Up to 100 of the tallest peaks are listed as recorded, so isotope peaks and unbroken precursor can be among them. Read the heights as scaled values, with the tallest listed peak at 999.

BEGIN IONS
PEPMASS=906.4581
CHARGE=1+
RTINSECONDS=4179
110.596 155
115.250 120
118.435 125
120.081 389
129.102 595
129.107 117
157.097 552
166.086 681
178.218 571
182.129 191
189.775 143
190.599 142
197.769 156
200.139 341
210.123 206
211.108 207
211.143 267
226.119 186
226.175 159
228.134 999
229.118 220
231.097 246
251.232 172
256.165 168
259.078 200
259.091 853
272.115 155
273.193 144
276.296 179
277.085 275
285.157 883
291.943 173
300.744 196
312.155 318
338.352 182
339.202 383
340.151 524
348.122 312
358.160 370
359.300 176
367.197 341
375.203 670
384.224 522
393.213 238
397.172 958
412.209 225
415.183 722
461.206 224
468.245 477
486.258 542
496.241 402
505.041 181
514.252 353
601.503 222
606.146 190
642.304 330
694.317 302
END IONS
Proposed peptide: EEVGVQVF - 99%
Chemical formula: C41H63N9O14; Theoretical neutral mass: 905.4494 Da; Intensity explained: 43%; Cleavages seen: 6 of 7; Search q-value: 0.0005; From protein: Transforming growth factor-beta receptor-associated protein 1 (TGFBRAP1, Q8WUH2); Protein positions: 554-561; Organism: Homo sapiens; Observed mass: 905.451 Da
Fragment annotation: immonium F (120.081); y1 (166.086); a2 (231.097); internal VGV (256.165); b2 (259.091); internal GVQ (285.157); b3 (358.160); y3-H2O (375.203); internal VGVQ (384.224); y3 (393.213); b4-H2O (397.172); b4 (415.183); a5 (486.258); b5-H2O (496.241); b5 (514.252); b6 (642.304)

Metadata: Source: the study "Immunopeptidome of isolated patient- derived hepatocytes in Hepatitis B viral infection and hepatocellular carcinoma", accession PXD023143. The biological material was derived from Homo sapiens. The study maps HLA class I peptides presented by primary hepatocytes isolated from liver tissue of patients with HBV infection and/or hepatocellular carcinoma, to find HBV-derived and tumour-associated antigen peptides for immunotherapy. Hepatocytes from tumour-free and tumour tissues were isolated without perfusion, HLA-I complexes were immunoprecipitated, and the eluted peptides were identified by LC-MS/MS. Sample details: extract: HLA-I bound peptides (immunoprecipitation). The peptides were not produced by a protease digestion step. Fragmentation by HCD; spectra measured on Orbitrap Fusion Lumos.